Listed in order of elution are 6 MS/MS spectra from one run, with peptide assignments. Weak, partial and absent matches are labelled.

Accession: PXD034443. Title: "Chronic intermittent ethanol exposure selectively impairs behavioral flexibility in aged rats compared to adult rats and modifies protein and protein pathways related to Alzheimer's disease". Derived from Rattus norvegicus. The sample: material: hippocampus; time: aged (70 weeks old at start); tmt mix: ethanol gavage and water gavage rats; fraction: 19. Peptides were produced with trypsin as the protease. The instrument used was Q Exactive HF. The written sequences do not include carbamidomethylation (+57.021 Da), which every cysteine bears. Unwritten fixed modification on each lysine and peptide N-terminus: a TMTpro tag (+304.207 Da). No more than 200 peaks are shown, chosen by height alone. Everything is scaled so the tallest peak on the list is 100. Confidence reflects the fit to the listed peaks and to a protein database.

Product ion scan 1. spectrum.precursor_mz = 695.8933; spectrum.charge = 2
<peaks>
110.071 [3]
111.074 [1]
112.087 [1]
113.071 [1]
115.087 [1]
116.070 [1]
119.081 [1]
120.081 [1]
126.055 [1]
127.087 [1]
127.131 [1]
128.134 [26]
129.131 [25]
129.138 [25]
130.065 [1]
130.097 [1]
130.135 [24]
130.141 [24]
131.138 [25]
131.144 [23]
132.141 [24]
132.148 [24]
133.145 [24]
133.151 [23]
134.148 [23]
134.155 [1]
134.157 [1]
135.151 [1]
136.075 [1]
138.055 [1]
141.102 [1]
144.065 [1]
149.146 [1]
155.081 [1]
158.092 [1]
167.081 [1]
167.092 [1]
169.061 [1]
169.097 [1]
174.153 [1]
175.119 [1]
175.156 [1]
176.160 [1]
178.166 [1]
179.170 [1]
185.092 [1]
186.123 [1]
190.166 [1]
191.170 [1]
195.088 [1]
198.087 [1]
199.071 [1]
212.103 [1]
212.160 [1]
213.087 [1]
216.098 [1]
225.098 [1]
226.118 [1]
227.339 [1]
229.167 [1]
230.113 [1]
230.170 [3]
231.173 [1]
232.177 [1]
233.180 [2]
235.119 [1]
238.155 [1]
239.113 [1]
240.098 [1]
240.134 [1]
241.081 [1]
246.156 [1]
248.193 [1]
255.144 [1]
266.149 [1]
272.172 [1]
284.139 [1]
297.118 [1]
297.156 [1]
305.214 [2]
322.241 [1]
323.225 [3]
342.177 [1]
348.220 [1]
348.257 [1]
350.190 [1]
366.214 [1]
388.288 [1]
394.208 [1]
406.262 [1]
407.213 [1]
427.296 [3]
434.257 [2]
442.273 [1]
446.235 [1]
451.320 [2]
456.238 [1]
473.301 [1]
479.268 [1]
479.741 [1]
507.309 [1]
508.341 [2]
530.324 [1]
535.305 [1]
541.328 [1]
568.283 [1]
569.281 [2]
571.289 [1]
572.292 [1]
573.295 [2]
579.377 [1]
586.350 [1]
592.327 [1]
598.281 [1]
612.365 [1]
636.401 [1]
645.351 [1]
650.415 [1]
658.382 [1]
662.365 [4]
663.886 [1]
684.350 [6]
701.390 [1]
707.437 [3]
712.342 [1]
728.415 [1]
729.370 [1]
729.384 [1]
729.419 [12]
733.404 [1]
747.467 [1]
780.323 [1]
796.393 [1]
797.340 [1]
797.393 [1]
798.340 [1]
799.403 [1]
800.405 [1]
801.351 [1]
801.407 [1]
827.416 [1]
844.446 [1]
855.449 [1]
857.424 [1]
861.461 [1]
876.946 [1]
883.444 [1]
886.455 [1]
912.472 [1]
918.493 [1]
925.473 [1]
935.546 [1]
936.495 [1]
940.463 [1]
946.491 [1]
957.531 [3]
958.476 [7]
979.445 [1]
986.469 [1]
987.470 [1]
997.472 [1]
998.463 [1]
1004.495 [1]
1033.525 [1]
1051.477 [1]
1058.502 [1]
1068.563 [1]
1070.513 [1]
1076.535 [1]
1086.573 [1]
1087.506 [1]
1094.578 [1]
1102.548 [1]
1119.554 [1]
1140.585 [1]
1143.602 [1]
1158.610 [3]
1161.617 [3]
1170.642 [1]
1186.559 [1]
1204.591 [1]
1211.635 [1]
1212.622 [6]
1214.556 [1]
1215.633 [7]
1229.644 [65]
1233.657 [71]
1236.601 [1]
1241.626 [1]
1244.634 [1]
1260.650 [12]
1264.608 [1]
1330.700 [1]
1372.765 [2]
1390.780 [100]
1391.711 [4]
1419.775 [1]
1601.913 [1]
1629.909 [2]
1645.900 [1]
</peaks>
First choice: EIDAQGK + a sodium ion in place of a proton (+21.982 Da) (site open)
Posterior probability: 40%
Annotated peaks: 127.131 (reporter ion), 128.134 (reporter ion), 129.131 (reporter ion), 129.138 (reporter ion), 130.135 (reporter ion), 130.141 (reporter ion), 131.138 (reporter ion), 131.144 (reporter ion), 132.141 (reporter ion), 132.148 (reporter ion), 133.145 (reporter ion), 133.151 (reporter ion), 134.148 (reporter ion), 134.155 (reporter ion), 134.157 (reporter ion), 135.151 (reporter ion), 305.214 (whole tag), 406.262 (a1), 434.257 (b1), 451.320 (y1), 479.268 (y6^2+), 508.341 (y2), 636.401 (y3), 684.350 (b3), 707.437 (y4), 827.416 (y5-NH3), 844.446 (y5), 855.449 (a5), 883.444 (b5), 912.472 (a6), 940.463 (b6), 957.531 (y6), 1390.780 (parent)

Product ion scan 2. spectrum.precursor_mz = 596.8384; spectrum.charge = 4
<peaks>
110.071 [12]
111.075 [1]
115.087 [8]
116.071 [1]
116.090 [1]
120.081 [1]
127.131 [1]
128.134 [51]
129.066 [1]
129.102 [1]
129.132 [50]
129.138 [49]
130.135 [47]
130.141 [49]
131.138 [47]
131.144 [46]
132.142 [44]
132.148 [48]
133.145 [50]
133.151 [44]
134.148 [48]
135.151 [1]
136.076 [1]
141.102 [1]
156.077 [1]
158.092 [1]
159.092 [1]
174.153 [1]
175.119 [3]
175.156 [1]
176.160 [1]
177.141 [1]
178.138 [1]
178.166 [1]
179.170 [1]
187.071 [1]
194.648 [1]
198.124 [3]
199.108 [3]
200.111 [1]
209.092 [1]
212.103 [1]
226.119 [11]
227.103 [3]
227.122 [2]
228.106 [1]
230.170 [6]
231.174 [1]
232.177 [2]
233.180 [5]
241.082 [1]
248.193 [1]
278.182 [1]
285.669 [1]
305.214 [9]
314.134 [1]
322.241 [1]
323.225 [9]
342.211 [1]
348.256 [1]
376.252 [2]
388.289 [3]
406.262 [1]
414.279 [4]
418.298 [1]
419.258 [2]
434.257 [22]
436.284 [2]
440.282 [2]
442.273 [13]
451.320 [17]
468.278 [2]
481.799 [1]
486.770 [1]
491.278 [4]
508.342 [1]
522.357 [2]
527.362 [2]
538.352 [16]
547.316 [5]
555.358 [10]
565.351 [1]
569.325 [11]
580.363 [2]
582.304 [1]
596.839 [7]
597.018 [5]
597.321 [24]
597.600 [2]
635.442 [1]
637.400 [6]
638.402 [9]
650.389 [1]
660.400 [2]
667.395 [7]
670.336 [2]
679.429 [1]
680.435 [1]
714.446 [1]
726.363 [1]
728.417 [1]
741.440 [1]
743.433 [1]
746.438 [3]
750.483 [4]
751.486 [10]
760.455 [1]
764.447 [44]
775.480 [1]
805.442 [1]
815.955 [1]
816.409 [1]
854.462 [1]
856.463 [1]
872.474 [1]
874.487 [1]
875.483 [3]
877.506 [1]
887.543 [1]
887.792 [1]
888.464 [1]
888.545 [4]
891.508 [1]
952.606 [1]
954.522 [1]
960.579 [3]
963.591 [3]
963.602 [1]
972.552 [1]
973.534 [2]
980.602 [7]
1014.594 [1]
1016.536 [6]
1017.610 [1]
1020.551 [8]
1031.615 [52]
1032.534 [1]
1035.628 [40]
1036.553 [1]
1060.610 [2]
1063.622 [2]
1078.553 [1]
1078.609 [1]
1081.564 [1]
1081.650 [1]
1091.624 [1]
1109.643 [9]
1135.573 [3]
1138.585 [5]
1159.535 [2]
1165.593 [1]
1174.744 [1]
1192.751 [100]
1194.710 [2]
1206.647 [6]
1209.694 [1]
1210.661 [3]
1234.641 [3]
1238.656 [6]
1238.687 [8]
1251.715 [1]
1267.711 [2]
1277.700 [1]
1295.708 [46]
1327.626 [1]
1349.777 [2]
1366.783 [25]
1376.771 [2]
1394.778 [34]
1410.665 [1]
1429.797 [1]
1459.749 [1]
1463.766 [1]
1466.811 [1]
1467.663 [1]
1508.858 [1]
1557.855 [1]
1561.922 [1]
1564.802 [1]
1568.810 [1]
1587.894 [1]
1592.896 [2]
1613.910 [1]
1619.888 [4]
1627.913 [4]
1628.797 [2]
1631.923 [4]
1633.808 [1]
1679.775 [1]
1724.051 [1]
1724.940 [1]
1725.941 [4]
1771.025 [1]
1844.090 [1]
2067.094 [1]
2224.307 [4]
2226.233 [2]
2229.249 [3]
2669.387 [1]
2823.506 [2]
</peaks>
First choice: ADGKEEGVPQPESK as its M+1 isotope
Posterior probability: 99%
Monoisotopic mass: 2382.3212 Da; Bond coverage: 11 of 13; Order not fixed by the main ion series: G3-K4, P9-Q10
Annotated peaks: 127.131 (reporter ion), 128.134 (reporter ion), 129.132 (reporter ion), 129.138 (reporter ion), 130.135 (reporter ion), 130.141 (reporter ion), 131.138 (reporter ion), 131.144 (reporter ion), 132.142 (reporter ion), 132.148 (reporter ion), 133.145 (reporter ion), 133.151 (reporter ion), 134.148 (reporter ion), 135.151 (reporter ion), 305.214 (whole tag), 314.134 (int PES), 348.256 (a1), 376.252 (b1), 451.320 (y1), 481.799 (b4-H2O^2+), 486.770 (y6-NH3^2+), 491.278 (b2), 538.352 (y2), 667.395 (y3), 746.438 (y4-H2O), 764.447 (y4), 874.487 (y5-H2O), 875.483 (y5-NH3), 952.606 (a4), 980.602 (b4), 1081.650 (a5), 1091.624 (b5-H2O), 1109.643 (b5), 1238.687 (b6), 1267.711 (a7), 1277.700 (b7-H2O), 1295.708 (b7), 1366.783 (a8), 1376.771 (b8-H2O), 1394.778 (b8), 1619.888 (b10)

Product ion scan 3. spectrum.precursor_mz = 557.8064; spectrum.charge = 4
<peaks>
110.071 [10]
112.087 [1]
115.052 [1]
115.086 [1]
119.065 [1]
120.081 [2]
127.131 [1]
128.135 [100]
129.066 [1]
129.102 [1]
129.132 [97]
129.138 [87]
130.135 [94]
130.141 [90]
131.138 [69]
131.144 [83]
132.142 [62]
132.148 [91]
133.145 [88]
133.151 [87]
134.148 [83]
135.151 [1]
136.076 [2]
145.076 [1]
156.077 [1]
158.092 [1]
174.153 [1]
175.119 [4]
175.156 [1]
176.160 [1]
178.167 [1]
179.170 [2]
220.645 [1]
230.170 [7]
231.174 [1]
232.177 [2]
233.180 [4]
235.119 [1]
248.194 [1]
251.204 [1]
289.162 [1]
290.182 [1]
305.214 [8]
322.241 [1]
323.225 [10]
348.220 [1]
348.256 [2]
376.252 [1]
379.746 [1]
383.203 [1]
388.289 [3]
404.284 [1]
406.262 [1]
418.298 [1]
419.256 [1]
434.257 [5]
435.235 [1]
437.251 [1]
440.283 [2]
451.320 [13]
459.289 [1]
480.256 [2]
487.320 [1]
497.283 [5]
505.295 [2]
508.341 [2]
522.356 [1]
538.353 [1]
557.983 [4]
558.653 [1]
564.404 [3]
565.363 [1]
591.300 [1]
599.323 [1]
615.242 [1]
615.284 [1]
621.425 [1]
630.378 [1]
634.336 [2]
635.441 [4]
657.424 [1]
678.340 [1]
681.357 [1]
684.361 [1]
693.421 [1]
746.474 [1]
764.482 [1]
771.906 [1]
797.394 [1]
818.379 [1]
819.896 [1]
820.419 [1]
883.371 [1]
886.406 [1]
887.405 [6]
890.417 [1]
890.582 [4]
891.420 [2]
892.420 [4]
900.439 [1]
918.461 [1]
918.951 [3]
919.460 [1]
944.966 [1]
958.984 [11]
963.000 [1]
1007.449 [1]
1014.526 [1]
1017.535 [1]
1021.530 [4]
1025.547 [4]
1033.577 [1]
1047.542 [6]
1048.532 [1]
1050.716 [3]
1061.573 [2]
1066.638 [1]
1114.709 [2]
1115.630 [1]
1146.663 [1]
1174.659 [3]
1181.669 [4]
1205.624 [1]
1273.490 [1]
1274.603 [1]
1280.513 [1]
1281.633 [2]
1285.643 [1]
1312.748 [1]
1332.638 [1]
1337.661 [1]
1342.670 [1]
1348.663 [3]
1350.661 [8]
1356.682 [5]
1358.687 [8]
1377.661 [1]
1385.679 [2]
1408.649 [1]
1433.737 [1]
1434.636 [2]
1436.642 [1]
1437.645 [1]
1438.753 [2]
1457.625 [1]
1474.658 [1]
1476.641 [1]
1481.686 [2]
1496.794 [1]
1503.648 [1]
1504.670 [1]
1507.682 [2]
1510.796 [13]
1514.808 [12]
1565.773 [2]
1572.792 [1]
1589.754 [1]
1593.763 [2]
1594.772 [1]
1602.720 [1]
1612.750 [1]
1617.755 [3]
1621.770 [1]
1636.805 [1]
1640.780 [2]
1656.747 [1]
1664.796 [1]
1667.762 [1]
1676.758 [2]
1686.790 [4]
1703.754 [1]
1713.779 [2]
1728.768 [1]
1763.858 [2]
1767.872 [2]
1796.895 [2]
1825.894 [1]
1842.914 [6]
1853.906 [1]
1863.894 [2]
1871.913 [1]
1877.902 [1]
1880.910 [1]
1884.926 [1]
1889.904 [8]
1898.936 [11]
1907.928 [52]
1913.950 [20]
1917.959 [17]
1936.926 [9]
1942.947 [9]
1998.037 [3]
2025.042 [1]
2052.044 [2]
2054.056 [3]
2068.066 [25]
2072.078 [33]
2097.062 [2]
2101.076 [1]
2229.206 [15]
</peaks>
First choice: EAEKDCTEALK with a sodium ion in place of a proton (+21.982 Da); the site is not settled
Posterior probability: 40%
Annotated peaks: 127.131 (reporter ion), 128.135 (reporter ion), 129.132 (reporter ion), 129.138 (reporter ion), 130.135 (reporter ion), 130.141 (reporter ion), 131.138 (reporter ion), 131.144 (reporter ion), 132.142 (reporter ion), 132.148 (reporter ion), 133.145 (reporter ion), 133.151 (reporter ion), 134.148 (reporter ion), 135.151 (reporter ion), 305.214 (whole tag), 406.262 (a1), 434.257 (b1), 451.320 (y1), 505.295 (b2), 564.404 (y2), 634.336 (b3), 635.441 (y3), 797.394 (b8^2+), 1047.542 (y6), 1066.638 (b4), 1181.669 (b5), 1565.773 (a8), 1593.763 (b8), 1594.772 (b8 isotope), 1636.805 (a9), 1664.796 (b9)

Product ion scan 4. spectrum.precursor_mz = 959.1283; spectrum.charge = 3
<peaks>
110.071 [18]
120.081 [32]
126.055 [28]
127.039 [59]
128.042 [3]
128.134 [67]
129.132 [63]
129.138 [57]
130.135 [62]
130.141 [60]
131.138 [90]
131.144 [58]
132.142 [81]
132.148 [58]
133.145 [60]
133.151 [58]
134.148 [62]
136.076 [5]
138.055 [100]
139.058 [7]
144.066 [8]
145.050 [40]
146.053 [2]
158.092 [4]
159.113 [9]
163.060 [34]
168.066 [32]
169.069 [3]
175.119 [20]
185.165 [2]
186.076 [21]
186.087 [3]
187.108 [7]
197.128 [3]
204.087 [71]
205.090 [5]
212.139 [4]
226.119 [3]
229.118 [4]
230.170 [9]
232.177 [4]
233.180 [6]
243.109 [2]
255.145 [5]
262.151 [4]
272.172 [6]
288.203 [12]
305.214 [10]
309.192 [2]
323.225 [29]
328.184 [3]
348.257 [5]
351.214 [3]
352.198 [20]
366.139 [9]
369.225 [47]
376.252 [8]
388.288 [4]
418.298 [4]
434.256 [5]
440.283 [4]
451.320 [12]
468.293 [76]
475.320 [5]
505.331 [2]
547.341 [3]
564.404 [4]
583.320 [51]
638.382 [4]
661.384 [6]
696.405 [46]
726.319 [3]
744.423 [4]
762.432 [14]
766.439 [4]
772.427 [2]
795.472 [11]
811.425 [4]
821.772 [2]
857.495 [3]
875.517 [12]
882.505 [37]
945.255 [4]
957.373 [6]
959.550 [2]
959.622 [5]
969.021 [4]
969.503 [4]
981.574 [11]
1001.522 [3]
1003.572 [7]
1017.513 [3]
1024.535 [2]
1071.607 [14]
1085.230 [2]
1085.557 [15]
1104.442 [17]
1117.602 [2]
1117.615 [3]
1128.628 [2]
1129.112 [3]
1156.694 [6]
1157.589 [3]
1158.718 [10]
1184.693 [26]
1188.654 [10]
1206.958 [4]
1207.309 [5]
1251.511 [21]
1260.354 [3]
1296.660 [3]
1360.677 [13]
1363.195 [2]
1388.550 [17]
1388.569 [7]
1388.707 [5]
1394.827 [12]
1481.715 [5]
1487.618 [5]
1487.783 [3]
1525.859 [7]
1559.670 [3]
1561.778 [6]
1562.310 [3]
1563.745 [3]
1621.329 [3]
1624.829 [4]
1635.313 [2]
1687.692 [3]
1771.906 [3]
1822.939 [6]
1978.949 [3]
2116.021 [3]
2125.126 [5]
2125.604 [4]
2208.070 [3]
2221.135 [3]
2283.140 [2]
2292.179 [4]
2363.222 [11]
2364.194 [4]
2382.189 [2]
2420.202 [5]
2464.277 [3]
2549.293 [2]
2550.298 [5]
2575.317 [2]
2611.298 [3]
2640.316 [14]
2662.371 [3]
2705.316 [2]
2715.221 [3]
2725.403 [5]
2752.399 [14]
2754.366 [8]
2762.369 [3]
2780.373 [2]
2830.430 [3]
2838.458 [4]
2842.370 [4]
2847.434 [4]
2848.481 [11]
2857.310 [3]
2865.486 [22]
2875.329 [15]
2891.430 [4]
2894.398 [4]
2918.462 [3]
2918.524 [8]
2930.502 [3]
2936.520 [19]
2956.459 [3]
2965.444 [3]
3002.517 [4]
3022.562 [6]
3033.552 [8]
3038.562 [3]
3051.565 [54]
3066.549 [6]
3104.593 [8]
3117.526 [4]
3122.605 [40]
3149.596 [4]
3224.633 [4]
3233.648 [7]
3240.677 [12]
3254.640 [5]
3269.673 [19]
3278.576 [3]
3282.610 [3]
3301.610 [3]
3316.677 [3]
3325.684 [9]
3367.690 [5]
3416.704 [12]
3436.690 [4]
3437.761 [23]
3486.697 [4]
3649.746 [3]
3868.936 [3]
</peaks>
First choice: Q(+0.98)LNTIQNAEAVHFFCNYEESR
Posterior probability: 80%
Also possible: QLN(+0.98)TIQNAEAVHFFCNYEESR (prob. 10%)
Annotated peaks under the best match: 110.071 (imm(H)), 120.081 (imm(F)), 128.134 (reporter ion), 129.132 (reporter ion), 129.138 (reporter ion), 130.135 (reporter ion), 130.141 (reporter ion), 131.138 (reporter ion), 131.144 (reporter ion), 132.142 (reporter ion), 132.148 (reporter ion), 133.145 (reporter ion), 133.151 (reporter ion), 134.148 (reporter ion), 136.076 (imm(Y)), 158.092 (y1-NH3), 175.119 (y1), 262.151 (y2), 305.214 (whole tag), 434.256 (b1), 547.341 (b2), 661.384 (b3), 744.423 (b4-H2O), 762.432 (b4), 875.517 (b5), 957.373 (y7), 1003.572 (b6), 1104.442 (y8), 1117.615 (b7), 1188.654 (b8), 1251.511 (y9), 1388.569 (y10)

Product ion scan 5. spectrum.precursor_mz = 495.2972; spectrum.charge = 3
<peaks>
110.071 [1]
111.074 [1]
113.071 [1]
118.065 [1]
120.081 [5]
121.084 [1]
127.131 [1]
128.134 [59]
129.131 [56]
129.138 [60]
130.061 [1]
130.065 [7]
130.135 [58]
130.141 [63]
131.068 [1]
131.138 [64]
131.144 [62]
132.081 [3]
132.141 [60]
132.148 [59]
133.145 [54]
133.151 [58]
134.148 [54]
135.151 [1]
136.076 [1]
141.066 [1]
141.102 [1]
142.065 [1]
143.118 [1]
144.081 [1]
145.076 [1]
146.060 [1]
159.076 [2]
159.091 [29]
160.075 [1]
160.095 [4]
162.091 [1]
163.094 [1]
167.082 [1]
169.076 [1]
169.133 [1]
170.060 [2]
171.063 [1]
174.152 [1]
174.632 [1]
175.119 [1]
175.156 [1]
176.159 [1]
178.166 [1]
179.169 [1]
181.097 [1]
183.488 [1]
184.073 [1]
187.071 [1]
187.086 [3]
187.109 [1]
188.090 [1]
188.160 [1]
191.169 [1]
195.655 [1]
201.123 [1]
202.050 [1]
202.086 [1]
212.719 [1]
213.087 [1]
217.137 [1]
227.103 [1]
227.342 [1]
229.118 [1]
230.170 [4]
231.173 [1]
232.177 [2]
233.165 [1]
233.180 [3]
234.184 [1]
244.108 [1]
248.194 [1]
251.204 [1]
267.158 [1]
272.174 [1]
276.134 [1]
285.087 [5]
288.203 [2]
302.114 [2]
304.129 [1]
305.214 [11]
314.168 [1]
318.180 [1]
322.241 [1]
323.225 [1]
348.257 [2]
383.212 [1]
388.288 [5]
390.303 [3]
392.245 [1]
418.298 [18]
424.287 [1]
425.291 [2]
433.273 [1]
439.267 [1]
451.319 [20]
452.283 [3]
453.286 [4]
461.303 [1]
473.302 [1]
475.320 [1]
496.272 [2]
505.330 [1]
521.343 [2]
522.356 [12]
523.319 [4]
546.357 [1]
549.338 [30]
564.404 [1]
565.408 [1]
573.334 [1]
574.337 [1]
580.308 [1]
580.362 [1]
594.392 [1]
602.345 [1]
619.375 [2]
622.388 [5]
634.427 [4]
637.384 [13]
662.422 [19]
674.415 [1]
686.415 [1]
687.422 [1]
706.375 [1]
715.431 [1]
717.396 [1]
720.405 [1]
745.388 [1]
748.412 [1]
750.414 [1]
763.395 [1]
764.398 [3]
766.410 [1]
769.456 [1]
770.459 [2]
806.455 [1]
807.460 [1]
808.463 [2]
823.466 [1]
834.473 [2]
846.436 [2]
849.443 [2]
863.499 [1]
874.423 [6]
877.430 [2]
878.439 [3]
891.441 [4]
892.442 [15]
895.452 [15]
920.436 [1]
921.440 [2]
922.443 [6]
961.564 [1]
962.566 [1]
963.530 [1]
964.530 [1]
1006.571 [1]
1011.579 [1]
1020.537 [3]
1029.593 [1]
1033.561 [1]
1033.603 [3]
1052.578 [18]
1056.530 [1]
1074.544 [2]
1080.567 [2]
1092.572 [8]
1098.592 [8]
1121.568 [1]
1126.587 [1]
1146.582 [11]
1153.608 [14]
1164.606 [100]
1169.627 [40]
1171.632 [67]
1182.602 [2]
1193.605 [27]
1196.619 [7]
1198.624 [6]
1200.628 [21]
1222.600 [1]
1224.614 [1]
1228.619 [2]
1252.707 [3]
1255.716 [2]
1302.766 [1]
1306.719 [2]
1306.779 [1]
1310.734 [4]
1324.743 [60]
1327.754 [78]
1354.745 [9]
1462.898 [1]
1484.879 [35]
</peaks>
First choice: FAVFIEK, carrying a sodium ion in place of a proton (+21.982 Da) at an undetermined site
Posterior probability: 30%
Also possible: LMPSTQAK (prob. 30%)
Annotated peaks under the best match: 120.081 (imm(F)), 121.084 (imm(F) isotope), 127.131 (reporter ion), 128.134 (reporter ion), 129.131 (reporter ion), 129.138 (reporter ion), 130.135 (reporter ion), 130.141 (reporter ion), 131.138 (reporter ion), 131.144 (reporter ion), 132.141 (reporter ion), 132.148 (reporter ion), 133.145 (reporter ion), 133.151 (reporter ion), 134.148 (reporter ion), 135.151 (reporter ion), 305.214 (whole tag), 424.287 (a1), 451.319 (y1), 452.283 (b1), 523.319 (b2), 594.392 (a3), 602.345 (y2), 622.388 (b3), 715.431 (y3), 769.456 (b4), 961.564 (y5), 1033.561 (b6)

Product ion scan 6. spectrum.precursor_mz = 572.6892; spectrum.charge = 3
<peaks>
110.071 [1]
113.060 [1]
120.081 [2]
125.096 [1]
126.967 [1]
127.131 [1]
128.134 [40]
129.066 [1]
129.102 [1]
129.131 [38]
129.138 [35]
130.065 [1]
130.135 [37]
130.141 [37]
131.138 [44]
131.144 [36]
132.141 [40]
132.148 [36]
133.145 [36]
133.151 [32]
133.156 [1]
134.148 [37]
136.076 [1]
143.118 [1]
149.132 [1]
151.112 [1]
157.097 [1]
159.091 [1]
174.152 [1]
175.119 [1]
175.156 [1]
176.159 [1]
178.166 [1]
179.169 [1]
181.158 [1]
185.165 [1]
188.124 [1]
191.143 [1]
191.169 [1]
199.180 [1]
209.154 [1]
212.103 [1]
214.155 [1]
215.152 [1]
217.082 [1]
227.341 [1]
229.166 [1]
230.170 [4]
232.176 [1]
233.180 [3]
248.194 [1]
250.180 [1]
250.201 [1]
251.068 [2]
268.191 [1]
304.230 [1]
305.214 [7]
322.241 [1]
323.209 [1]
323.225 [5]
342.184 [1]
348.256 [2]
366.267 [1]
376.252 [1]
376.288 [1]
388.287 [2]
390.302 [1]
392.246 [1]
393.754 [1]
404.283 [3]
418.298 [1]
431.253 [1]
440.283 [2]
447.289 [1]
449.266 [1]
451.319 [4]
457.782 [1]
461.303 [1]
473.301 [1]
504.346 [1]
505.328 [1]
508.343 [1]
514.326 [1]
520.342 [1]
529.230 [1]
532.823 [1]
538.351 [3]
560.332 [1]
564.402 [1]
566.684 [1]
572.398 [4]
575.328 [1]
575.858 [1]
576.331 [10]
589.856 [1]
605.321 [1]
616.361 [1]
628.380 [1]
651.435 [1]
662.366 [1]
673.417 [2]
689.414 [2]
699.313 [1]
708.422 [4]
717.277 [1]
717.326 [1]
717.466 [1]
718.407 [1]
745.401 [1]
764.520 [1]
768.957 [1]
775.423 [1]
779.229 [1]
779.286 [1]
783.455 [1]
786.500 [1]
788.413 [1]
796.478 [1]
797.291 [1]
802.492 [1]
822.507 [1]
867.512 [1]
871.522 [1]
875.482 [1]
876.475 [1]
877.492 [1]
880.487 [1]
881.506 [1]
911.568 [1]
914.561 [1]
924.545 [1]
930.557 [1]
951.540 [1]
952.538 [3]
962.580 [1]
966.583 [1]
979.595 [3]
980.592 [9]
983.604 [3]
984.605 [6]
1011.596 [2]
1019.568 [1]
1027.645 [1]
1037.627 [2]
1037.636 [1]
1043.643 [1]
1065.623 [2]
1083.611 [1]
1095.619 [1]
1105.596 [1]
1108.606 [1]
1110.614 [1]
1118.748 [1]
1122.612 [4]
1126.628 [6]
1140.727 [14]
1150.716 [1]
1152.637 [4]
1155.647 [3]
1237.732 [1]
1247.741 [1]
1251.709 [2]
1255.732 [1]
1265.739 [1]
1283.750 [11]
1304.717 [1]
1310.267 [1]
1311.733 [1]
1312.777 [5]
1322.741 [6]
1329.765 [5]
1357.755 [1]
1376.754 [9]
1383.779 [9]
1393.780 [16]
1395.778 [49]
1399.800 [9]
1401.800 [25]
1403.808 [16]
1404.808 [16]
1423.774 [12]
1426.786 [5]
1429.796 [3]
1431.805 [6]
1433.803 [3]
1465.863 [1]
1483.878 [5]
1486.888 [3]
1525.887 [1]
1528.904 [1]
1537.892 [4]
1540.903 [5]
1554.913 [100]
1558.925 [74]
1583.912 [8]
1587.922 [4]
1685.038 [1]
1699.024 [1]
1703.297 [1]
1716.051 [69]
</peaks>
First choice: not identified